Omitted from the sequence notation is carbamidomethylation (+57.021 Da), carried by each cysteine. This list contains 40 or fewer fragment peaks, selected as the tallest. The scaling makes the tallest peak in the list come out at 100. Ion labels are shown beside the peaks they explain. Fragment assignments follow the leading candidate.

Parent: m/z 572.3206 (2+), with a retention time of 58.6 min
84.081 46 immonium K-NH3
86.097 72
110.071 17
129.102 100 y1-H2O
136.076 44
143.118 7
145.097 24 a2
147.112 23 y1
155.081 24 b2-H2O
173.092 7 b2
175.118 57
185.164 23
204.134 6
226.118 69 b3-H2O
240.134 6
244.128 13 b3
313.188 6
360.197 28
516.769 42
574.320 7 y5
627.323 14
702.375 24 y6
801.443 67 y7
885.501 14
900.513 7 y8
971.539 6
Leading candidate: ATAVVQEVAQK (99%)
Formula: C49H86N14O17
Calculated mass: 1142.6295 Da
Precursor mass error: -2.5 ppm
Matched intensity: 55%
Cleavages seen: 6 of 10
From protein: Flagellar protein FliL (fliL, Q88EU4)
Stretches of unproven order: A1-T2, E7-Q10

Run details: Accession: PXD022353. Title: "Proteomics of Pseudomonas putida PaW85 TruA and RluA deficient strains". Species: Pseudomonas putida KT2440. Sample details: strain: PaW85 (KT2440 isogenic); material: whole cells; genotype: wild type; medium: M9 glucose + casamino acids; time: mid-log phase. Proteins were proteolysed with trypsin. Spectra were acquired on LTQ Orbitrap XL.